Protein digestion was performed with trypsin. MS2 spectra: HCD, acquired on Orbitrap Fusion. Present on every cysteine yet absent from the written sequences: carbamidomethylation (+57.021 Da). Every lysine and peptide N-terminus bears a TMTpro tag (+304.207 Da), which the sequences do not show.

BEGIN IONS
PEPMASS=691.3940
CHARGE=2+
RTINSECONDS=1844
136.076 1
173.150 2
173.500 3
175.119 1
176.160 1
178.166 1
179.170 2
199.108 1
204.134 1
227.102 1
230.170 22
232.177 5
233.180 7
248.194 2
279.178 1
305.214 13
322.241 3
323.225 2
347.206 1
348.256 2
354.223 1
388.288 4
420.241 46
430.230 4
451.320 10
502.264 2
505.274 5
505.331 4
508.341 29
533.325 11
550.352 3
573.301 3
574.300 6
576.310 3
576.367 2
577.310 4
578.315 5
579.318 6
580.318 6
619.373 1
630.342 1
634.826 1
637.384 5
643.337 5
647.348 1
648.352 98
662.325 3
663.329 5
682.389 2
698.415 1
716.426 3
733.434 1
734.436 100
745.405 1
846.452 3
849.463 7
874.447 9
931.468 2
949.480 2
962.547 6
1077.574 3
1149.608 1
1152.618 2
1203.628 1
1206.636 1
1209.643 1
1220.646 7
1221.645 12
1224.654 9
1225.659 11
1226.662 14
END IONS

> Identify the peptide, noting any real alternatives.
DIDPEGK
ID confidence: almost certain

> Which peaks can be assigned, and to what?
y4 = 734.436 | b3 = 648.352 | b1 = 420.241 | y2 = 508.341 | whole tag = 305.214 | b2 = 533.325 | y1 = 451.320 | b5 = 874.447 | y5 = 849.463 | y6 = 962.547 | y3 = 637.384 | a2 = 505.331 | y4-H2O = 716.426 | a5 = 846.452 | b6 = 931.468 | precursor-H2O 2+ = 682.389 | b4 = 745.405 | y3-H2O = 619.373 | int PE-CO = 199.108 | int PE = 227.102 | b3-H2O = 630.342

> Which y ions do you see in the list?
y1, y2, y3, y4, y5 and y6.